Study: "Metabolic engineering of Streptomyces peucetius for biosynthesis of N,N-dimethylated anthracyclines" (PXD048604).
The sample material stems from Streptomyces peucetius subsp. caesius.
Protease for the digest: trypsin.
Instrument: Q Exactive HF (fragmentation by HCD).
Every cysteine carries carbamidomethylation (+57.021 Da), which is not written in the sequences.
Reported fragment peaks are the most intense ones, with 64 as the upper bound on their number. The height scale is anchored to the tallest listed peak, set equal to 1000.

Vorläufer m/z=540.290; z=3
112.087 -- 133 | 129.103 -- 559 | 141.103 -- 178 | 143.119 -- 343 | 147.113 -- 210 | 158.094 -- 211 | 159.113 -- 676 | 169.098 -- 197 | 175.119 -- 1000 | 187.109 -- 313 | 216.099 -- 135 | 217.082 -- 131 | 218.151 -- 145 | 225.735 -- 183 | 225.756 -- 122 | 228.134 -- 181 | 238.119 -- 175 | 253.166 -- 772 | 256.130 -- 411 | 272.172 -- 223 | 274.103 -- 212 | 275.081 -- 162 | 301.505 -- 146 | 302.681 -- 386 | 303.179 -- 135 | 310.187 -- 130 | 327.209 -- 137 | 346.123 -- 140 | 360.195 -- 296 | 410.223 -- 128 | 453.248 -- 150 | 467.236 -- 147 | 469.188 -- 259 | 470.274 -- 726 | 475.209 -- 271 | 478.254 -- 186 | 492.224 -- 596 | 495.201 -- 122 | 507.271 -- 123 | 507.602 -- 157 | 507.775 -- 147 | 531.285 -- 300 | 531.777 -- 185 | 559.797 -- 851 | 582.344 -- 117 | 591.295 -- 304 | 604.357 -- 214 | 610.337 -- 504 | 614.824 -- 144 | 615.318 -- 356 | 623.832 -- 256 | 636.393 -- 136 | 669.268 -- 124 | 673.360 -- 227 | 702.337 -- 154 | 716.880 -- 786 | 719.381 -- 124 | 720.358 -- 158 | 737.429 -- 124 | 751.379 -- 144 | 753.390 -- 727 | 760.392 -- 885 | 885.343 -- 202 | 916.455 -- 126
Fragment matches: {"175.119": "y1+ +R", "604.357": "y5+", "302.681": "y5++", "719.381": "y6+ +D", "360.195": "y6++", "467.236": "y8++ +VD", "531.285": "y9++ +K", "559.797": "y10++ +G", "623.832": "y11++ +Q", "673.360": "y12++ +V", "716.880": "y13++ +S", "478.254": "y13+++", "760.392": "y14++ +S", "187.109": "b2+ +VS", "158.094": "y1-NH3+", "916.455": "y8-NH3+", "614.824": "y11-H2O++", "615.318": "y11-NH3++", "751.379": "y14-H2O++", "169.098": "b2-H2O+", "256.130": "b3-H2O+", "159.113": "a2+", "228.134": "internal-VQ", "112.087": "Imm-R-NH3"}
Match: VSSVQGKVDDATTRR
Assignment confidence: 0.99
Modifications: none
Chemical formula: C65H115N23O25
Monoisotopic mass: 1617.8434 Da
Bond coverage: 10 of 14
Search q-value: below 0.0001
Observed mass: 1617.848 Da